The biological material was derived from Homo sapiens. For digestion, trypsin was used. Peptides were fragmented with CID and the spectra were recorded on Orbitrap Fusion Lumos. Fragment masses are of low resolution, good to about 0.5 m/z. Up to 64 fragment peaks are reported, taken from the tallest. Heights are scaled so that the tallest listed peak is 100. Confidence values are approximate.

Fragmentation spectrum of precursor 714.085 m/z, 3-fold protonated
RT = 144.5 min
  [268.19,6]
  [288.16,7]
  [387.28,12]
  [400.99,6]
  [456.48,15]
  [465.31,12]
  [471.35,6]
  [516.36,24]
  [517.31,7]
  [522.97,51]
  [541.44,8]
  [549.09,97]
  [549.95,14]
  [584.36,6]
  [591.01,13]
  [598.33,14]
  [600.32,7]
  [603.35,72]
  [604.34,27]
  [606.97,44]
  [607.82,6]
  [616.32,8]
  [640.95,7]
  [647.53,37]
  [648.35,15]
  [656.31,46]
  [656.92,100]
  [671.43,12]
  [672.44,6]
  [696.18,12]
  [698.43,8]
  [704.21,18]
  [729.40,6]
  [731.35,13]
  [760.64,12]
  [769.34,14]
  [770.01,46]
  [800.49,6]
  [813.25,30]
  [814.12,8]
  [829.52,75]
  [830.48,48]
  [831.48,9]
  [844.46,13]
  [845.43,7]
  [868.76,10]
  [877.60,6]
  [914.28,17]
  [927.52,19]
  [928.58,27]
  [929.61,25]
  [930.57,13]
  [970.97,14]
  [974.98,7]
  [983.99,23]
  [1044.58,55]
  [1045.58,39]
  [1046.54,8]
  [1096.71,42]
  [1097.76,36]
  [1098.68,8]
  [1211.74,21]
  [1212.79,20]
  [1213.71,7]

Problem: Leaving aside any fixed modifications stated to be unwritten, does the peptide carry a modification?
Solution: Yes, the peptide carries a TMT 6/10/11-plex tag on K4.

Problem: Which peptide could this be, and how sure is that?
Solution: SLLK[+229.1629]EEDPAVLISEVLR
Assignment confidence: near certain
Other candidates: n/a

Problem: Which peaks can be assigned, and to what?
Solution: y10++ 549.09, y7 829.52, y5 603.35, b7 1044.58, b7++ 522.97, y7 isotope 830.48, b10++ 656.31, y10 1096.71, b7 isotope 1045.58, y15+++ or b10-H2O++ 647.53, y10 isotope 1097.76, b13++ 813.25, y8 928.58, y5 isotope 604.34, y4 516.36, b16++ 983.99, y11 1211.74, b15++ 927.52, y14++ 914.28, y15++ 970.97, b12++ 769.34, y3 387.28, b12-H2O++ 760.64, b14-H2O++ 868.76, y6-H2O 698.43, y2 288.16, y4 isotope 517.31, b14++ 877.60, b5 800.49, b5++ 400.99

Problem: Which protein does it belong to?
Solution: Mitochondrial fission regulator 1-like (MTFR1L, Q9H019), residues 261 to 277.

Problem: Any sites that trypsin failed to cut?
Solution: 1 altogether: after K4.